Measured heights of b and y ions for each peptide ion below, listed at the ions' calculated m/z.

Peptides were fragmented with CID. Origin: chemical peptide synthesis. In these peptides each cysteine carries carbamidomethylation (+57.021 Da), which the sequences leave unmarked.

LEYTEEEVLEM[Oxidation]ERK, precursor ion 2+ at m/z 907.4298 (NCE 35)
[303.214,13] (y2)
[406.197,6] (b3)
[432.257,6] (y3)
[507.245,4] (b4)
[525.268,1] (y8++)
[579.292,23] (y4)
[589.790,6] (y9++)
[636.288,5] (b5)
[654.311,5] (y10++)
[704.835,19] (y11++)
[708.334,42] (y5)
[765.330,7] (b6)
[786.367,100] (y12++)
[821.419,60] (y6)
[834.377,3] (b13++)
[850.888,12] (y13++)
[894.373,9] (b7)
[920.487,25] (y7)
[993.441,21] (b8)
[1049.530,34] (y8)
[1106.525,12] (b9)
[1178.572,41] (y9)
[1235.568,9] (b10)
[1307.615,17] (y10)
[1382.603,2] (b11)
[1408.662,13] (y11)
[1511.646,5] (b12)
[1571.726,9] (y12)
[1667.747,6] (b13)
[1700.768,1] (y13)

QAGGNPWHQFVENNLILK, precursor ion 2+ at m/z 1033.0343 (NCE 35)
[314.146,1] (b4)
[373.281,6] (y3)
[428.189,3] (b5)
[486.365,16] (y4)
[525.242,3] (b6)
[545.319,2] (y9++)
[562.257,6] (b10++)
[600.408,7] (y5)
[609.348,7] (y10++)
[676.313,6] (b12++)
[677.878,8] (y11++)
[711.321,1] (b7)
[714.451,12] (y6)
[733.334,9] (b13++)
[790.355,7] (b14++)
[819.444,38] (y13++)
[843.493,29] (y7)
[846.898,8] (b15++)
[848.380,9] (b8)
[876.465,7] (y14++)
[903.440,17] (b16++)
[904.976,30] (y15++)
[933.487,45] (y16++)
[942.562,28] (y8)
[959.982,65] (b17++)
[969.005,100] (y17++)
[976.438,26] (b9)
[1089.630,28] (y9)
[1123.507,2] (b10)
[1217.689,21] (y10)
[1222.575,4] (b11)
[1351.618,7] (b12)
[1354.748,21] (y11)
[1540.827,2] (y12)
[1579.704,4] (b14)
[1637.880,12] (y13)
[1692.788,3] (b15)
[1751.923,2] (y14)
[1805.872,1] (b16)
[1808.944,20] (y15)
[1865.966,1] (y16)
[1937.003,1] (y17)

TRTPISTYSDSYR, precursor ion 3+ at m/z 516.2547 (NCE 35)
[175.119,1] (y1)
[180.106,1] (b3++)
[228.632,1] (b4++)
[258.156,1] (b2)
[285.174,1] (b5++)
[314.140,1] (y5++)
[328.690,1] (b6++)
[338.182,1] (y2)
[359.204,1] (b3)
[379.214,2] (b7++)
[395.672,4] (y6++)
[425.214,2] (y3)
[456.257,1] (b4)
[460.745,17] (b8++)
[489.712,5] (y8++)
[504.261,100] (b9++)
[540.241,5] (y4)
[546.254,1] (y9++)
[561.775,2] (b10++)
[569.341,3] (b5)
[594.780,1] (y10++)
[605.291,2] (b11++)
[627.273,18] (y5)
[645.304,1] (y11++)
[656.373,2] (b6)
[686.823,1] (b12++)
[723.355,1] (y12++)
[757.420,3] (b7)
[790.337,4] (y6)
[891.384,1] (y7)
[920.484,1] (b8)
[978.416,1] (y8)
[1007.516,1] (b9)
[1091.500,1] (y9)

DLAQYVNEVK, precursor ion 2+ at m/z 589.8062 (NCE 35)
[229.118,28] (b2)
[246.181,9] (y2)
[294.671,1] (y5++)
[300.155,24] (b3)
[375.224,7] (y3)
[376.203,1] (y6++)
[428.214,19] (b4)
[440.232,10] (y7++)
[475.751,52] (y8++)
[489.267,38] (y4)
[532.293,4] (y9++)
[588.335,1] (y5)
[591.277,1] (b5)
[690.346,23] (b6)
[751.398,100] (y6)
[804.389,6] (b7)
[879.457,58] (y7)
[933.431,15] (b8)
[950.494,64] (y8)
[1032.500,29] (b9)
[1063.578,1] (y9)

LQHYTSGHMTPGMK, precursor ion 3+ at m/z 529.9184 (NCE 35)
[168.091,1] (y3++)
[190.108,1] (b3++)
[242.150,12] (b2)
[267.141,1] (y5++)
[278.153,1] (y2)
[322.164,1] (b5++)
[335.175,1] (y3)
[365.680,1] (b6++)
[379.209,6] (b3)
[394.190,1] (b7++)
[401.191,7] (y7++)
[429.702,4] (y8++)
[432.228,8] (y4)
[462.720,17] (b8++)
[473.218,5] (y9++)
[523.742,12] (y10++)
[528.240,1] (b9++)
[533.275,1] (y5)
[542.272,1] (b4)
[578.764,4] (b10++)
[605.273,30] (y11++)
[627.290,1] (b11++)
[643.320,3] (b5)
[655.801,6] (b12++)
[664.316,26] (y6)
[673.803,100] (y12++)
[721.321,7] (b13++)
[730.352,4] (b6)
[737.832,4] (y13++)
[787.373,1] (b7)
[801.375,2] (y7)
[858.396,1] (y8)
[924.432,1] (b8)
[945.428,2] (y9)
[1046.476,5] (y10)
[1055.473,1] (b9)
[1156.520,1] (b10)
[1209.539,1] (y11)
[1310.595,1] (b12)

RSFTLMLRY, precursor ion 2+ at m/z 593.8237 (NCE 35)
[182.081,6] (y1)
[244.140,3] (b2)
[303.174,1] (b5++)
[338.182,4] (y2)
[348.199,1] (y5++)
[368.694,1] (b6++)
[391.209,4] (b3)
[425.236,2] (b7++)
[451.266,6] (y3)
[492.257,8] (b4)
[503.287,100] (b8++)
[515.773,2] (y8++)
[582.307,10] (y4)
[605.341,29] (b5)
[695.391,11] (y5)
[736.381,74] (b6)
[796.439,14] (y6)
[849.465,59] (b7)
[943.507,23] (y7)
[1005.566,2] (b8)
[1030.539,46] (y8)

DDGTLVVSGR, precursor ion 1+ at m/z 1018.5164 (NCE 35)
[319.172,1] (y3)
[389.130,1] (b4)
[418.241,1] (y4)
[502.214,1] (b5)
[517.309,1] (y5)
[601.283,1] (b6)
[630.393,1] (y6)
[700.351,1] (b7)
[731.441,1] (y7)
[787.383,1] (b8)
[788.462,100] (y8)
[844.405,1] (b9)
[903.489,46] (y9)

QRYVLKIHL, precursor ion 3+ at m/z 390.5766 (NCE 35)
[132.102,9] (y1)
[224.619,1] (b3++)
[255.674,2] (y4++)
[269.161,5] (y2)
[274.153,2] (b4++)
[285.167,2] (b2)
[312.216,10] (y5++)
[330.695,1] (b5++)
[382.245,15] (y3)
[394.742,1] (b6++)
[443.281,2] (y7++)
[448.230,5] (b3)
[451.285,2] (b7++)
[510.340,15] (y4)
[519.814,100] (b8++)
[547.299,15] (b4)
[623.424,9] (y5)
[660.383,5] (b5)
[788.478,1] (b6)
[885.556,1] (y7)
[901.562,1] (b7)

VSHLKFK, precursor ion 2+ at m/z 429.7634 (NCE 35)
[147.113,2] (y1)
[187.108,6] (b2)
[219.129,1] (b4++)
[294.181,10] (y2)
[324.167,15] (b3)
[336.713,100] (y5++)
[356.711,1] (b6++)
[380.229,48] (y6++)
[422.276,11] (y3)
[437.251,9] (b4)
[535.360,26] (y4)
[565.346,7] (b5)
[672.419,21] (y5)
[712.414,11] (b6)
[759.451,6] (y6)

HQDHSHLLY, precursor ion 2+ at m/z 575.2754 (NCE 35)
[182.081,8] (y1)
[266.125,2] (b2)
[295.165,7] (y2)
[303.125,1] (b5++)
[371.654,10] (b6++)
[381.152,4] (b3)
[408.249,1] (y3)
[428.196,59] (b7++)
[442.717,1] (y7++)
[484.738,100] (b8++)
[506.746,3] (y8++)
[518.211,2] (b4)
[545.308,2] (y4)
[605.243,2] (b5)
[632.340,2] (y5)
[742.302,7] (b6)
[769.399,4] (y6)
[855.386,11] (b7)
[884.426,4] (y7)
[968.470,22] (b8)
[1012.485,2] (y8)

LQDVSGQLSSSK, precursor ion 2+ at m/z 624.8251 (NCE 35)
[234.145,1] (y2)
[242.150,24] (b2)
[321.177,8] (y3)
[325.179,1] (y6++)
[357.177,21] (b3)
[397.206,1] (y8++)
[408.209,16] (y4)
[446.740,1] (y9++)
[456.245,17] (b4)
[504.254,1] (y10++)
[521.293,10] (y5)
[543.277,8] (b5)
[568.283,10] (y11++)
[600.299,2] (b6)
[649.352,3] (y6)
[706.373,25] (y7)
[728.357,4] (b7)
[793.405,73] (y8)
[841.441,8] (b8)
[892.473,20] (y9)
[928.473,6] (b9)
[1007.500,100] (y10)
[1015.505,2] (b10)
[1102.537,1] (b11)
[1135.559,1] (y11)